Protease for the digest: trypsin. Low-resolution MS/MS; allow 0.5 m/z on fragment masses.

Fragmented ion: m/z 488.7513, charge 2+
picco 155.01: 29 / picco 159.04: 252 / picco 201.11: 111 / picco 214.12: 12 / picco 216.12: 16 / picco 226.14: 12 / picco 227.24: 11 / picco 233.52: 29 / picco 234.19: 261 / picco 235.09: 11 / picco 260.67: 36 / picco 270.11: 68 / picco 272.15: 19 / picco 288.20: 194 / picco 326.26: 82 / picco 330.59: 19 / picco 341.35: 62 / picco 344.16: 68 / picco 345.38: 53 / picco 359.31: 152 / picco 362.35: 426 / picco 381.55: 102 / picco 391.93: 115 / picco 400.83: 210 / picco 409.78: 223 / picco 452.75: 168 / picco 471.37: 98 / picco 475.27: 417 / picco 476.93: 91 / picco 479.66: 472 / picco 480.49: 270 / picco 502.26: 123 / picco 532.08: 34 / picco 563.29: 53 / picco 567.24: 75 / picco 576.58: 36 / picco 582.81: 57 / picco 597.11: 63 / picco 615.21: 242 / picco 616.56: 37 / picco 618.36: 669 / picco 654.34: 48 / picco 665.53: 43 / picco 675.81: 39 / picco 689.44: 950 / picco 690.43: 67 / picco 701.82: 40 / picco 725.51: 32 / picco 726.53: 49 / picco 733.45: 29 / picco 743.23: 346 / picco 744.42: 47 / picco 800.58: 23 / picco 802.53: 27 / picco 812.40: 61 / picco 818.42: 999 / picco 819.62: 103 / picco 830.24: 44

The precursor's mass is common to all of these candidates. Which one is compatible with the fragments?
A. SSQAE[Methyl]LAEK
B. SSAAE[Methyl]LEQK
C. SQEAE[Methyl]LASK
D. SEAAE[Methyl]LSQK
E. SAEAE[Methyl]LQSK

Option E. Count the b and y ions that match: 3 for A, 3 for B, 6 for C, 10 for D and 15 for E.

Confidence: 90%
Annotated peaks: 234.19 (y2), 362.35 (y3), 475.27 (y4), 618.36 (y5), 689.44 (y6), 818.42 (y7), 409.78 (y7(2+)), 159.04 (b2), 288.20 (b3), 359.31 (b4), 502.26 (b5), 615.21 (b6), 216.12 (y2-H2O), 344.16 (y3-H2O), 400.83 (y7-H2O(2+)), 270.11 (b3-H2O), 725.51 (b7-H2O), 812.40 (b8-H2O), 479.66 (parent-H2O(2+)), 690.43 (y6 M+1)